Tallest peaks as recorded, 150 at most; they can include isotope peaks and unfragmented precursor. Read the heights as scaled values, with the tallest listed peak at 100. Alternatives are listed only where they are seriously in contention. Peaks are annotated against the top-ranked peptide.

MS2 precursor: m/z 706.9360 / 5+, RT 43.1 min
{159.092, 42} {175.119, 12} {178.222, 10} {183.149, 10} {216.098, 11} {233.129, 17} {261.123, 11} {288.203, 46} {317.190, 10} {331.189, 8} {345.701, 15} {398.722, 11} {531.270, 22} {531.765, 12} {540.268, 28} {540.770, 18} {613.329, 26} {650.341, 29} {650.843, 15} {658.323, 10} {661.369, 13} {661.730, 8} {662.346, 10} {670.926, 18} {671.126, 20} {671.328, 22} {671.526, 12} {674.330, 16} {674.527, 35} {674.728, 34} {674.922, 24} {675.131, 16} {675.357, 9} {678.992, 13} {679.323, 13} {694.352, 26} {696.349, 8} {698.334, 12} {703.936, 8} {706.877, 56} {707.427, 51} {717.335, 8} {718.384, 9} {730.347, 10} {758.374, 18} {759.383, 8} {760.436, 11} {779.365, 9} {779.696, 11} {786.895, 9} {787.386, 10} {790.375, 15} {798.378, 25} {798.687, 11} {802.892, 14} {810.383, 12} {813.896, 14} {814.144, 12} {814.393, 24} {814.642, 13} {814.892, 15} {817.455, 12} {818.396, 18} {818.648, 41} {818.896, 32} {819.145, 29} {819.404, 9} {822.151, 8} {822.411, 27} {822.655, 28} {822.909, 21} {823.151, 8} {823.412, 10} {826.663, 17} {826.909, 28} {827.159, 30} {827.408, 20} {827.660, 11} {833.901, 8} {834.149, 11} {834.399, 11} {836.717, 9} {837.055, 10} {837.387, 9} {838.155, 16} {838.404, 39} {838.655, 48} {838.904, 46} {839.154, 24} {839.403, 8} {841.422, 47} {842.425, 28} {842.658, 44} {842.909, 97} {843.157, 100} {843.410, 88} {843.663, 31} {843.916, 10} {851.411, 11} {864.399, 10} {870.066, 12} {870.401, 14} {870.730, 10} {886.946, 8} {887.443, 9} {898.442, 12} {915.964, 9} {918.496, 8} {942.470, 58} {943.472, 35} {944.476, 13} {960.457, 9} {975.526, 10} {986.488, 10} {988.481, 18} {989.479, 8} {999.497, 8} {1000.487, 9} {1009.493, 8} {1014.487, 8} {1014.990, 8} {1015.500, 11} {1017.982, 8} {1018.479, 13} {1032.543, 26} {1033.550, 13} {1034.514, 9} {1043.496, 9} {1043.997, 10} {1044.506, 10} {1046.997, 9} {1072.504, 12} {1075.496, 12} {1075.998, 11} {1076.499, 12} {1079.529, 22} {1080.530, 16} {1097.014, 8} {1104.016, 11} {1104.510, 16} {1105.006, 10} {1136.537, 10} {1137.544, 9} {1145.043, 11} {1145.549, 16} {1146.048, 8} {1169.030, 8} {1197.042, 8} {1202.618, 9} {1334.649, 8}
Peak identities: [(942.470, "y7+"), (841.422, "y6+"), (288.203, "y2+"), (159.092, "immonium W"), (943.472, "y7+ isotope"), (674.527, "y26^5 isotope"), (674.728, "y26^5 2nd isotope"), (540.268, "y8++"), (842.425, "y6+ isotope"), (694.352, "y5+"), (674.922, "y26^5 3rd isotope"), (1079.529, "y8+"), (540.770, "y8++ isotope"), (758.374, "y11++"), (233.129, "a2+"), (1080.530, "y8+ isotope"), (674.330, "y26^5"), (678.992, "y15+++"), (944.476, "y7+ 2nd isotope"), (1018.479, "y15++ isotope"), (679.323, "y15+++ isotope"), (1076.499, "y16++ 2nd isotope"), (175.119, "y1+"), (1075.496, "y16++"), (1075.998, "y16++ isotope"), (779.696, "y17+++ isotope"), (261.123, "b2+"), (1044.506, "y16-CH4SO++ 2nd isotope"), (1043.997, "y16-CH4SO++ isotope"), (1043.496, "y16-CH4SO++"), (779.365, "y17+++"), (960.457, "y14++"), (887.443, "y13++ isotope"), (1017.982, "y15++"), (886.946, "y13++"), (717.335, "y16+++")]
Shortlist:
#1 YPIEH(cam)GIITNWDDM(ox)EKIWHHTFYNELR (prob. 20%)
#2 (cam)-YPIEHGIITNWDDM(ox)EKIWHHTFYNELR (prob. 15%)
#3 YPIEHGIITNWD(cam)DM(ox)EKIWHHTFYNELR (prob. 15%)
#4 YPIE(cam)HGIITNWDDM(ox)EKIWHHTFYNELR (prob. 10%)
#5 other (prob. 40%)

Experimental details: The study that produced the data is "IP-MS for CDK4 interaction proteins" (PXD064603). In terms of species, the sample is from Homo sapiens. The sample: strain: HEK-293T; material: cells; genotype: Flag empty vector; treatment: anti-Flag immunoprecipitation; time: 48 h after transfection; extract: Flag M2-agarose pull-down, SDS-PAGE. The protease here was trypsin. MS/MS on Orbitrap Fusion Lumos, fragmentation by HCD.